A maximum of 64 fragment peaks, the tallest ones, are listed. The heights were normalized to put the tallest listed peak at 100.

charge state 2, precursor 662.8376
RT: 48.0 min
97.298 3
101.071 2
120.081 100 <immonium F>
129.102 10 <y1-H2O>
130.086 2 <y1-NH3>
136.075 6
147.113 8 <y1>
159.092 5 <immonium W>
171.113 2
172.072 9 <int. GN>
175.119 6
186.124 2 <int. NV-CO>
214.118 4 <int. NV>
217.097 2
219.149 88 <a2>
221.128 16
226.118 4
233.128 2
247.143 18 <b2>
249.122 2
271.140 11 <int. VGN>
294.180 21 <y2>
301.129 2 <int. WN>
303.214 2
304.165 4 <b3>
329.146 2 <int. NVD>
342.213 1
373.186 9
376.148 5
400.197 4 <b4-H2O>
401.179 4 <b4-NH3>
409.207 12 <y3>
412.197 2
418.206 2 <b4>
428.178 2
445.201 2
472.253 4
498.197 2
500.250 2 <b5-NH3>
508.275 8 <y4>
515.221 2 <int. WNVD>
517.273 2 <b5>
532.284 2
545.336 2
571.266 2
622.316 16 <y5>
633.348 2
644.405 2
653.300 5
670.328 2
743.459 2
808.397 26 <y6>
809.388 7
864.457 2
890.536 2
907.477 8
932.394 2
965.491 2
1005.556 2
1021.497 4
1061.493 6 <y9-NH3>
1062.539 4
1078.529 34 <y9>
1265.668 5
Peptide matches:
1) FVGNVWNVDFK (prob. 0.99)
Mods: none
Theoretical neutral mass: 1323.6612 Da
Precursor error: -0.4 ppm
Matched intensity: 76%
Protein's organism: Toxoplasma gondii
Order taken from the database: F1-V2

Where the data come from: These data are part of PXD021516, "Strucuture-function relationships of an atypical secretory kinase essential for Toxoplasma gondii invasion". The sample was prepared from Toxoplasma gondii GT1. Cleaved with trypsin. Mass spectrometer used: Q Exactive Plus.